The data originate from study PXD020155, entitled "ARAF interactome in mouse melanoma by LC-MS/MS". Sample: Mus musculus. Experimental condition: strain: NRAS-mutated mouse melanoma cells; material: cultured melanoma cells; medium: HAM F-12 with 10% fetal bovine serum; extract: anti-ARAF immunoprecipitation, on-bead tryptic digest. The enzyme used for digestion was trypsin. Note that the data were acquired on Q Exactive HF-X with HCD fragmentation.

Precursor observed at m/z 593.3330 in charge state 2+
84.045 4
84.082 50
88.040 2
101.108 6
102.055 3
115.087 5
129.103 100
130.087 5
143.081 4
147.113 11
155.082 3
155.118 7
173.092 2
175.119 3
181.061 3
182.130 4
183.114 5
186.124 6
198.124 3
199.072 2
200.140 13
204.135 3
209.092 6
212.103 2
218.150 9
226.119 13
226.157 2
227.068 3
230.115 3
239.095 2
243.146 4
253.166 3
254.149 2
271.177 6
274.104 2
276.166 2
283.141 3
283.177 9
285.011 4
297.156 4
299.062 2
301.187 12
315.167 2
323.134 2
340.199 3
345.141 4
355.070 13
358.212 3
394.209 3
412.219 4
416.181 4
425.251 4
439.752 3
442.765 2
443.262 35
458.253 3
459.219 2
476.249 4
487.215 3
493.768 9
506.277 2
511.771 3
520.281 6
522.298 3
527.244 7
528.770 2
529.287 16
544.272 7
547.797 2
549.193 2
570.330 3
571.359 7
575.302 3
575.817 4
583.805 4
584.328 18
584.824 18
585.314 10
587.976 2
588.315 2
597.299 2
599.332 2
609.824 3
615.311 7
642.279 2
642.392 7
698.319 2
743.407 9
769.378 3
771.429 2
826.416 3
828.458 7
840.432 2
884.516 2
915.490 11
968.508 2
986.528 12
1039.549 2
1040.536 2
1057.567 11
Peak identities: 147.113 = y_1 +K | 218.150 = y_2 +A | 443.262 = y_4 +PQ | 571.359 = y_5 +K | 642.392 = y_6 +A | 828.458 = y_8 +GE | 915.490 = y_9 +S | 458.253 = y_9++ | 986.528 = y_10 +A | 493.768 = y_10++ | 1057.567 = y_11 +A | 529.287 = y_11++ | 200.140 = b_2 +KA | 271.177 = b_3 +A | 358.212 = b_4 +S | 544.272 = b_6 +GE | 615.311 = b_7 +A | 743.407 = b_8 +K | 1039.549 = b_11 +PQA | 520.281 = b_11++ | 129.103 = y_1-H2O | 130.087 = y_1-NH3 | 425.251 = y_4-H2O | 1040.536 = y_11-NH3 | 182.130 = b_2-H2O | 183.114 = b_2-NH3 | 253.166 = b_3-H2O | 254.149 = b_3-NH3 | 340.199 = b_4-H2O | 527.244 = b_6-NH3 | 597.299 = b_7-H2O | 412.219 = b_9-NH3++ | 476.249 = b_10-NH3++ | 511.771 = b_11-NH3++ | 101.108 = a_1 | 584.328 = parent-H2O++ | 584.824 = parent-NH3++ | 115.087 = internal AA-CO | 143.081 = internal AA | 198.124 = internal PQ-CO | 212.103 = internal AAS-H2O | 226.119 = internal PQ | 226.157 = internal KP | 230.115 = internal AAS | 274.104 = internal SGE | 297.156 = internal PQA | 345.141 = internal ASGE | 84.045 = imm. E-H2O | 84.082 = imm. K-NH3 | 102.055 = imm. E
Possible sequences:
1. KAASGEAKPQAK (confidence 99%)
Modified residues: none
Elemental formula: C50H88N16O17
Theoretical neutral mass: 1184.6513 Da
Precursor error: +0.1 ppm
Intensity explained: 73%
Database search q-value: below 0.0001
Residues the ladder does not order: G5-E6, P9-Q10